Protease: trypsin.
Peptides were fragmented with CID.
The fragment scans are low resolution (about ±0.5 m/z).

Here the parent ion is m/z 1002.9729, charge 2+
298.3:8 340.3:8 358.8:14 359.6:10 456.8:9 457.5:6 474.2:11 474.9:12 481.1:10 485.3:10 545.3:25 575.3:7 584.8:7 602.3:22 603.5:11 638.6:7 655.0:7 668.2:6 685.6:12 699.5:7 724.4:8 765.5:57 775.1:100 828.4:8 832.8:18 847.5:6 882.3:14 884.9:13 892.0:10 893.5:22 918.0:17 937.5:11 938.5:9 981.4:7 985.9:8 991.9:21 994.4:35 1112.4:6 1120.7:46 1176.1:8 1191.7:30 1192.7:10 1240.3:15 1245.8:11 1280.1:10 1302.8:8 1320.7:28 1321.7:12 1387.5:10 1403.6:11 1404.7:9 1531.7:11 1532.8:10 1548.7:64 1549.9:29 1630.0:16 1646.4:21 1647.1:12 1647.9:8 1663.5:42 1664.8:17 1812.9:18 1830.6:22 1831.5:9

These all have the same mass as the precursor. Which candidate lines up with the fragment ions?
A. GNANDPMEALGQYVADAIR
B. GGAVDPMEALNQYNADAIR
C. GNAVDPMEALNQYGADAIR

C (GNAVDPMEALNQYGADAIR). Match counts for b and y ions: 7 for A, 7 for B and 23 for C.

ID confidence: 99%
Peaks accounted for: y4 474.2, y5 545.3, y6 602.3, y6 M+1 603.5, b7-NH3 668.2, y7 765.5, y14++ 775.1, y16++ 882.3, y8 893.5, b10-NH3 981.4, parent-H2O++ 994.4, b11 1112.4, y10 1120.7, y11 1191.7, y11 M+1 1192.7, y12 1320.7, y12 M+1 1321.7, b13 1403.6, b13 M+1 1404.7, b15 1531.7, b15 M+1 1532.8, y14 1548.7, y14 M+1 1549.9, y15 1663.5, b18-H2O 1812.9, b18 1830.6, b18 M+1 1831.5